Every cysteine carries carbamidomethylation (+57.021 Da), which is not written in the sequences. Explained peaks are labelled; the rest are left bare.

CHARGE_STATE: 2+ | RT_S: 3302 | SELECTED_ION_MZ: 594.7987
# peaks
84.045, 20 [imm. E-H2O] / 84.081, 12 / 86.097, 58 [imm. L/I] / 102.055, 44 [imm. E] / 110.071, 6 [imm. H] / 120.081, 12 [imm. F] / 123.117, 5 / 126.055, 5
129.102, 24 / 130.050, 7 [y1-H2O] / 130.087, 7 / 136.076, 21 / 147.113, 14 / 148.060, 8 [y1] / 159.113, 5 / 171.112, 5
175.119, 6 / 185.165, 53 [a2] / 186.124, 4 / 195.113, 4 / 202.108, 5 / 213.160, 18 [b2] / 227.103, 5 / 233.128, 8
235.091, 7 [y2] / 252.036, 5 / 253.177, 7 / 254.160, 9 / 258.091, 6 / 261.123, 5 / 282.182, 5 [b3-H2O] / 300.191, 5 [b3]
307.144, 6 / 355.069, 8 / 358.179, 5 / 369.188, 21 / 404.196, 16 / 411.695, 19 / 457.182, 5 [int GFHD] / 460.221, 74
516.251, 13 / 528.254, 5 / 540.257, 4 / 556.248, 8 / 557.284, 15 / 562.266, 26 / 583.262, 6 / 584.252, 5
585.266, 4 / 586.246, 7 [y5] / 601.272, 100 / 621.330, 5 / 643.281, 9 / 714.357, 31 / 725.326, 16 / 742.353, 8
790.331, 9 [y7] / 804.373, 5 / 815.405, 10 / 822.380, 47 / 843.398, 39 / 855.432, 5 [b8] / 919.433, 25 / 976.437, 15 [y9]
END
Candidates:
* VLSVGFHDVSE | very strong, 99%
Modifications: none; Chemical formula: C53H81N13O18; Calculated monoisotopic mass: 1187.5823 Da; Bonds covered: 7 of 10; Source protein: Calcium/calmodulin-dependent protein kinase IV (PK, D8LEH8); Residues: 808-818; Residues whose order the peaks leave open: V1-L2, G5-F6, H7-D8

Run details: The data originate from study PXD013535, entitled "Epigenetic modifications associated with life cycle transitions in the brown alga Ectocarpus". The analysed material came from Ectocarpus siliculosus. Recorded for this sample: strain: Ec32; material: histones from isolated nuclei; extract: acid-extracted histones, SDS-PAGE gel band, protease digest. Proteins were proteolysed with trypsin. The peptide ions were fragmented by HCD; the mass spectrometer was Q Exactive HF-X.